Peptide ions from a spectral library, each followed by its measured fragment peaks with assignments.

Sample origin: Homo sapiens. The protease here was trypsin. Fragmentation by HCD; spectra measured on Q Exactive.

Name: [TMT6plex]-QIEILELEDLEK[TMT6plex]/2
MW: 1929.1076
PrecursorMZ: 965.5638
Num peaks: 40
120.081 9
136.076 35
138.055 10
159.092 58
193.098 9
195.077 9
212.104 10
230.171 100 whole tag
244.109 9
248.181 19
330.235 25 a(1)
358.229 66 b(1)
376.276 63 y(1)
443.318 16 a(2)
447.314 17
471.314 59 b(2)
505.319 14 y(2)
531.261 9
548.362 20
570.383 50
587.802 10
600.357 58 b(3)
618.403 32 y(3)
677.404 17
683.466 29
713.441 28 b(4)
733.431 13 y(4)
740.488 42
826.526 16 b(5)
862.470 12 y(5)
903.553 12
955.567 21 b(6)
975.555 10 y(6)
1032.595 14
1089.615 32
1104.603 11 y(7)
1217.686 14 y(8)
1248.702 11
1312.723 16 b(9)
1459.806 9 y(10)
Est. probability: 99%